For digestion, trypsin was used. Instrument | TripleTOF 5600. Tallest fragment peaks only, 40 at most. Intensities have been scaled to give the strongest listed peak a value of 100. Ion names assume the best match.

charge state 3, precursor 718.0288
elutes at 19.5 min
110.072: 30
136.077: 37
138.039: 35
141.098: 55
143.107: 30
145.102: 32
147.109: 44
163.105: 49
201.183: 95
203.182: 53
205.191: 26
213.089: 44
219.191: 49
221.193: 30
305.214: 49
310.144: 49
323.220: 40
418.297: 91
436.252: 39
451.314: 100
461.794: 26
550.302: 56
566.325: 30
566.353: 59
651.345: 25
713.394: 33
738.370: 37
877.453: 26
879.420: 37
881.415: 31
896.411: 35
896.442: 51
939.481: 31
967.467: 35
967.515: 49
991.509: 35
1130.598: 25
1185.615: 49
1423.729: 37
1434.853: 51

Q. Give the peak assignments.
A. 451.314 -> y1 | 566.353 -> y2 | 991.509 -> y5 | 1185.615 -> y7 | 436.252 -> b1 | 550.302 -> b2 | 651.345 -> b3 | 738.370 -> b4 | 896.442 -> b6 | 967.467 -> b7 | 879.420 -> b6-NH3 | 939.481 -> a7 | 136.077 -> imm. Y | 305.214 -> whole tag

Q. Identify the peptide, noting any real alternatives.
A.
  [iTRAQ8plex]-MNTSTGAPPDYFDK[iTRAQ8plex] | firm